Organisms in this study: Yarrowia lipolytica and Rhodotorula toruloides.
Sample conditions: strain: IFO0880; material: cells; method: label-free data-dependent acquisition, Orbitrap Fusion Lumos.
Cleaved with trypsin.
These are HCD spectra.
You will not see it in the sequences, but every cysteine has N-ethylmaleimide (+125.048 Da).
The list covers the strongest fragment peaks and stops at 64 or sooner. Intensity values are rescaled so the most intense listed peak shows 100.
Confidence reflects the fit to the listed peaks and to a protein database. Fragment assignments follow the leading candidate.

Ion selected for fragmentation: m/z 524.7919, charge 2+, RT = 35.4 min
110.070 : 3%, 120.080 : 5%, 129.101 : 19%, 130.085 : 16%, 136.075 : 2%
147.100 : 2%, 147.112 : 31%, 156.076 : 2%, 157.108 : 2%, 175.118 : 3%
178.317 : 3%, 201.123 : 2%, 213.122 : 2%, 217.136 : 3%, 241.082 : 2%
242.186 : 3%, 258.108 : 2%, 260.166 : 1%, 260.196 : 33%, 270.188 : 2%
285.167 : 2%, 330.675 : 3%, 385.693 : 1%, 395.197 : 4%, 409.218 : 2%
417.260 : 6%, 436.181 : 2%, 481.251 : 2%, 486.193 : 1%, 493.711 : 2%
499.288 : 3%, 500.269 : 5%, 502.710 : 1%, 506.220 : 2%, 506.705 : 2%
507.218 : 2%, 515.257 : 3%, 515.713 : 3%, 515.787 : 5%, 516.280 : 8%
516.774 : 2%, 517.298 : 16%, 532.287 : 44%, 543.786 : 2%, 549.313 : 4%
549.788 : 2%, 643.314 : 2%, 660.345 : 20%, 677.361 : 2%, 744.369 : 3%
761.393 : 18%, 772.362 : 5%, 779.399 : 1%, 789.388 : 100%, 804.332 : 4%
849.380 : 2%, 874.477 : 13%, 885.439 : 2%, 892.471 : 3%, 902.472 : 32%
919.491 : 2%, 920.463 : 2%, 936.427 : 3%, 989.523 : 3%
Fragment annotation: 147.112 -> y1; 260.196 -> y2; 517.298 -> y4; 779.399 -> y6; 892.471 -> y7; 270.188 -> b2; 417.260 -> b3; 532.287 -> b4; 660.345 -> b5; 330.675 -> b5++; 789.388 -> b6; 395.197 -> b6++; 902.472 -> b7; 129.101 -> y1-H2O; 130.085 -> y1-NH3; 242.186 -> y2-H2O; 499.288 -> y4-H2O; 500.269 -> y4-NH3; 761.393 -> y6-H2O; 874.477 -> y7-H2O; 515.257 -> b4-NH3; 643.314 -> b5-NH3; 772.362 -> b6-NH3; 885.439 -> b7-NH3; 515.787 -> prec-H2O++; 516.280 -> prec-NH3++; 258.108 -> internal QE; 120.080 -> immonium F
Hits: {"RIFDQEIK": "almost certain"}
Mods: none | Formula: C47H77N13O14 | Mass error: -2.0 ppm | Share of listed intensity explained: 84% | Cleavages seen: 7 of 7